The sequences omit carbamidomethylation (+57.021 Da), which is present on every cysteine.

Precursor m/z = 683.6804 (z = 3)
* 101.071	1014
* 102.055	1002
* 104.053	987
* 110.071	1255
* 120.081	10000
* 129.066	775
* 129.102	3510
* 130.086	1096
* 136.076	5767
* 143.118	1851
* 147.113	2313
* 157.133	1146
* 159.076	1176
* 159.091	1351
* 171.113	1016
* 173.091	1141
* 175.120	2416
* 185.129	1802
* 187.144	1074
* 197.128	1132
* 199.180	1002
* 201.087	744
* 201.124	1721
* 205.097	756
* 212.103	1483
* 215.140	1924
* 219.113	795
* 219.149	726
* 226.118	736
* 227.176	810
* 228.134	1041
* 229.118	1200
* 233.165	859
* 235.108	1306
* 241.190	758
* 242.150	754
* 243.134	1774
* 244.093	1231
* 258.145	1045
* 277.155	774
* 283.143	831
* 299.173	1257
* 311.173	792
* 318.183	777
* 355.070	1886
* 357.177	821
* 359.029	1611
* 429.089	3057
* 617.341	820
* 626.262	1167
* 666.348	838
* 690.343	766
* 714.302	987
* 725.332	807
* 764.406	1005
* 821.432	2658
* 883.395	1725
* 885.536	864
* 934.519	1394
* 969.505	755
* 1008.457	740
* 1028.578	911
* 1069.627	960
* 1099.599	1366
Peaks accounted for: imm Q = 101.071; a1 = 102.055; imm F = 120.081; y1 = 175.120; b2 = 244.093; int(ALN) = 299.173; int(LGF) = 318.183; b3 = 357.177; y6 = 617.341; y7 = 764.406; y8 = 821.432; y9 = 934.519
Proposed sequence: ENISDQDLSLLGFALNSGR (confidence 90%)
Chemical formula: C87H141N25O32 | Calculated mass: 2048.0174 Da | Error: +0.9 ppm | Intensity explained: 26% | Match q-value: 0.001 | Protein match: GTPase Der (der, Q9KTW7) | Measured neutral mass: 2048.019 Da | Stretches of unproven order: E1-N2, S4-L10, A14-G18

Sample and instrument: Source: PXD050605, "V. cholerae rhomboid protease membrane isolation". The sample was sourced from Vibrio cholerae O1 biovar El Tor str. N16961. The sample: strain: N16961; material: membrane fraction; fraction: gel band 10. Protein digestion was performed with trypsin. Run on Orbitrap Fusion Lumos.